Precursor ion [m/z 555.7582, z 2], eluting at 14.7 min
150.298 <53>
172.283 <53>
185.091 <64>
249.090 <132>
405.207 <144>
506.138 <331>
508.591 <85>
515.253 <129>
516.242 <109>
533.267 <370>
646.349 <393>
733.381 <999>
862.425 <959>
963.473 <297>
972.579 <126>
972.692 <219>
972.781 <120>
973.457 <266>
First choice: M(ox)TESLQTER - 0.99
PTMs: oxidation on M1
Calculated mass: 1109.5023 Da
Explained intensity: 74%
Bond coverage: 6 of 8
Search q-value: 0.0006
Organism: Spironucleus salmonicida
Measured neutral mass: 1109.502 Da
Fragment assignments:
185.09 → b2-CH4SO
249.09 → b2
405.21 → y3
515.25 → y4-H2O
516.24 → y4-NH3
533.27 → y4
646.35 → y5
733.38 → y6
862.43 → y7
963.47 → y8

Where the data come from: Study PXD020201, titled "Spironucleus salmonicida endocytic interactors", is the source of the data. The analysed material came from Spironucleus salmonicida. The study looks at the endocytic system of Giardia lamblia and related metamonads, including clathrin heavy chain (CHC) and light chain across lineages. For Spironucleus salmonicida, HA-tagged CHC interactors were identified by native (non-cross-linked) co-immunoprecipitation, with co-IPs from non-transgenic wild-type parasites as controls. Recorded for this sample: extract: native anti-HA co-immunoprecipitation eluate. The proteins were cleaved with trypsin. Mass spectrometer used: Orbitrap Fusion Lumos.